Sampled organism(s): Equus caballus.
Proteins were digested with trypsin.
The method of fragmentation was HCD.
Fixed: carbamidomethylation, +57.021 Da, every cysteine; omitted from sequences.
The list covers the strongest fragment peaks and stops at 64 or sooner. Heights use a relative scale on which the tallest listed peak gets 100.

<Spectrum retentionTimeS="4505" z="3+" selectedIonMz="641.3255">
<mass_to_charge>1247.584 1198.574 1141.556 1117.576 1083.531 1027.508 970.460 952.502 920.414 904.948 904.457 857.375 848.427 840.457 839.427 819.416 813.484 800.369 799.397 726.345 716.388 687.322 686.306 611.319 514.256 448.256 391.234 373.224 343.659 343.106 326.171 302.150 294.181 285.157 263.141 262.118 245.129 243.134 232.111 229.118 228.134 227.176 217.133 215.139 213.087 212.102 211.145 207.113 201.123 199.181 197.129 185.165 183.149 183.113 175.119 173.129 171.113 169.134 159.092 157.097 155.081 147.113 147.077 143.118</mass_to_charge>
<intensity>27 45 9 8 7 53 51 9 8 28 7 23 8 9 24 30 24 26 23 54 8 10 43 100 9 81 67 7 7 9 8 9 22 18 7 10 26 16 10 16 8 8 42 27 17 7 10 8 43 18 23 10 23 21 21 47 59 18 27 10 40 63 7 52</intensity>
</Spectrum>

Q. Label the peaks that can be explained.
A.
* 147.113 = y1
* 294.181 = y2
* 391.234 = y3
* 448.256 = y4
* 611.319 = y5
* 726.345 = y6
* 839.427 = y7
* 819.416 = y14²⁺
* 904.948 = y16²⁺
* 171.113 = b2
* 285.157 = b3
* 970.460 = b9
* 373.224 = y3-H2O
* 143.118 = a2
* 155.081 = int(GP)
* 199.181 = int(LL-CO)
* 201.123 = int(DL-CO)
* 212.102 = int(NP)
* 217.133 = int(PF-CO)
* 227.176 = int(LL)
* 229.118 = int(DL)
* 245.129 = int(PF)
* 302.150 = int(GPF)
* 686.306 = int(PTRSED)

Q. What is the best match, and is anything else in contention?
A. LGNPTRSEDLLDYGPFK
Certainty: 99%

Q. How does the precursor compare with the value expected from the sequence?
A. -1.8 ppm, based on a calculated m/z of 641.3267.

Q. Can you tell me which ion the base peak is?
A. The peak at m/z 611.319 is y5: the last 5 residues (YGPFK), charge 1+.